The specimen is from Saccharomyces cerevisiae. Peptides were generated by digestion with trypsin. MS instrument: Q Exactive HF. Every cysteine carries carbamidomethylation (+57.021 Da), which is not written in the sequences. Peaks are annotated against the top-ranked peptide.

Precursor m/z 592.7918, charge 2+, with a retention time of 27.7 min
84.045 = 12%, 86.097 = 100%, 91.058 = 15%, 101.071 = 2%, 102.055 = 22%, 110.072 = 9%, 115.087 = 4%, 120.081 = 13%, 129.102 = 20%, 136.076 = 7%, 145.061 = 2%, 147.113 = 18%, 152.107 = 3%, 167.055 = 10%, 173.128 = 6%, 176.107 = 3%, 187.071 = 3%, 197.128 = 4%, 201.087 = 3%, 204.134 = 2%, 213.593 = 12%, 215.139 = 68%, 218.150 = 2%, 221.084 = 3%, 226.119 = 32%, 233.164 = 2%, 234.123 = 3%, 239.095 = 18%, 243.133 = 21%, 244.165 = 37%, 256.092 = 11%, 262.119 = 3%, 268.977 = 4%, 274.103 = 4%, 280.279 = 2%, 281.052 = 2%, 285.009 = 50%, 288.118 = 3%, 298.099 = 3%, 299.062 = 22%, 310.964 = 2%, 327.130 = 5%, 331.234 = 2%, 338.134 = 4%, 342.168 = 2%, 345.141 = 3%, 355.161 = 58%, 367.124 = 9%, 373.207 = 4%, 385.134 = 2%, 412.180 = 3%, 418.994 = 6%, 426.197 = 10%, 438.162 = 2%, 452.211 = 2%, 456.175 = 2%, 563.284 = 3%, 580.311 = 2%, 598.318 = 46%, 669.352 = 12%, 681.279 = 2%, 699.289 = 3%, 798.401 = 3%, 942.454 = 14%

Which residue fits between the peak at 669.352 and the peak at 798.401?
Taking the difference yields 129.049, in agreement with glutamate (E), residue mass 129.043.

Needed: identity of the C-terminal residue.
Lysine (K)

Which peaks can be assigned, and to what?
y(1) (147.113), y(2) (244.165), y(3) (373.207), y(5) (598.318), y(6) (669.352), y(7) (798.401), y(9) (942.454), b(2) (243.133), y(1)-H2O (129.102), y(5)-H2O (580.311), a(2) (215.139), internal GS (145.061), internal EG (187.071), internal EA (201.087), internal PQ (226.119), internal EGS-H2O (256.092), internal EGS (274.103), internal SEA (288.118), internal GSEA (345.141), internal PQE (355.161), internal EAPQ (426.197), internal PQEP (452.211), imm. E-H2O (84.045), imm. L/I (86.097), imm. Q (101.071), imm. E (102.055)

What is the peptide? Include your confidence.
1. LEGSEAPQEPK 0.99

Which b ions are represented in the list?
b2.